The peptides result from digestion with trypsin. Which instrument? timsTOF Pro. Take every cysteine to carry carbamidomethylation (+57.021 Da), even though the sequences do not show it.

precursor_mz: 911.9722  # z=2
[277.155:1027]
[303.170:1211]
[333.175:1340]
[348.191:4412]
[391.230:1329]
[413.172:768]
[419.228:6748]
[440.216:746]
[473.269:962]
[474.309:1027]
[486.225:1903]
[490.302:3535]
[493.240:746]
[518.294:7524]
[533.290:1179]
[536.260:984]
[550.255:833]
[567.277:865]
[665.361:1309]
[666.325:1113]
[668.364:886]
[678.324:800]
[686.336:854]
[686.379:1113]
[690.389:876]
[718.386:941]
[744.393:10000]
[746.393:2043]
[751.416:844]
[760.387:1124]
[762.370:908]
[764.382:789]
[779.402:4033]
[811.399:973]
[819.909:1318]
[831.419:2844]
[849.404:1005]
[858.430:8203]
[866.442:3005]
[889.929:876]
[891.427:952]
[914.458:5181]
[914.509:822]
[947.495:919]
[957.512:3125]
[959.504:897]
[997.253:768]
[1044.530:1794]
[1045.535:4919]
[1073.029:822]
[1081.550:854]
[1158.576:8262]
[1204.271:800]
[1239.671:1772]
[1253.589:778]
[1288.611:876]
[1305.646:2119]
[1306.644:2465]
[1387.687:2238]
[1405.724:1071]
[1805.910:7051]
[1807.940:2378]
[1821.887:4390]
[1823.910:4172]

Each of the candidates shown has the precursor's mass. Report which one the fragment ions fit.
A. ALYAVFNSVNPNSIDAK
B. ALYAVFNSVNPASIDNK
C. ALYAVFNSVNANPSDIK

ALYAVFNSVNPNSIDAK, labeled A. Ion matches (b and y): 15 for A, 13 for B and 13 for C.

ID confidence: 0.99
Peaks accounted for: 277.155 LY internal | 333.175 y3 | 348.191 b3 | 391.230 a4 | 419.228 b4 | 490.302 a5 | 518.294 b5 | 533.290 y5 | 665.361 b6 | 744.393 y7 | 751.416 a7 | 762.370 b7-NH3 | 779.402 b7 | 811.399 y15-NH3++ | 819.909 y15++ | 849.404 b8-NH3 | 858.430 y8 | 866.442 b8 | 947.495 b9-H2O | 957.512 y9 | 1044.530 y10 | 1158.576 y11 | 1288.611 y12-NH3 | 1305.646 y12 | 1306.644 y12 iso1 | 1387.687 y13-NH3